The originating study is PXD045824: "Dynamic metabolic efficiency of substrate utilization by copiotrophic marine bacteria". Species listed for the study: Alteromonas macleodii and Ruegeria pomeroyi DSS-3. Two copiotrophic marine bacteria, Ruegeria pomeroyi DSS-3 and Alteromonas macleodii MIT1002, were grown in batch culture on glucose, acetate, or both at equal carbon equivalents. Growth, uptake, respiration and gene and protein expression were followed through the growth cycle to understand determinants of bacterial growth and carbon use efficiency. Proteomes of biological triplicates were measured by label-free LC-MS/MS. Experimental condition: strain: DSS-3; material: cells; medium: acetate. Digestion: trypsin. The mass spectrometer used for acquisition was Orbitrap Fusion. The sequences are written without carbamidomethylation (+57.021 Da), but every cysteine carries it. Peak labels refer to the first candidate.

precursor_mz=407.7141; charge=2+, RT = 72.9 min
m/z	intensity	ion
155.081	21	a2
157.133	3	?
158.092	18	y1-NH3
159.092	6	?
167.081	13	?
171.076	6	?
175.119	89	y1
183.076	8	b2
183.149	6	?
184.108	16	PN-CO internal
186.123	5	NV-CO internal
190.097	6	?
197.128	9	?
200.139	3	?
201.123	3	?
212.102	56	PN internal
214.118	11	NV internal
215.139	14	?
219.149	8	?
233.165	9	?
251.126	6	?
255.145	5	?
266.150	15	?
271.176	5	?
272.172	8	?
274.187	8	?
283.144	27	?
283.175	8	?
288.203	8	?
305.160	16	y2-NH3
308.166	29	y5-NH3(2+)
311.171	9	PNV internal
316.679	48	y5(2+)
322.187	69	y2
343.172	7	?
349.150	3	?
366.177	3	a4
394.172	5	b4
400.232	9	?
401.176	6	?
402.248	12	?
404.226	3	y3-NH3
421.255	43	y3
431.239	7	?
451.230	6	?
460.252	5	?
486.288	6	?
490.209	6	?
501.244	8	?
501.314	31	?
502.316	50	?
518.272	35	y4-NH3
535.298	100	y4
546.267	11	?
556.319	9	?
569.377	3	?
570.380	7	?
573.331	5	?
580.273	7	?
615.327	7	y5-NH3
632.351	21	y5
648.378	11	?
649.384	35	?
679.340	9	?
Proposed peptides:
1. (-17.03)-QAPNVFR (almost certain)
Monoisotopic mass: 813.4133 Da; Mass error: +0.4 ppm; Explained intensity: 59%; Bonds covered: 5 of 6; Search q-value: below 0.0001; Order not fixed by the main ion series: Q1-A2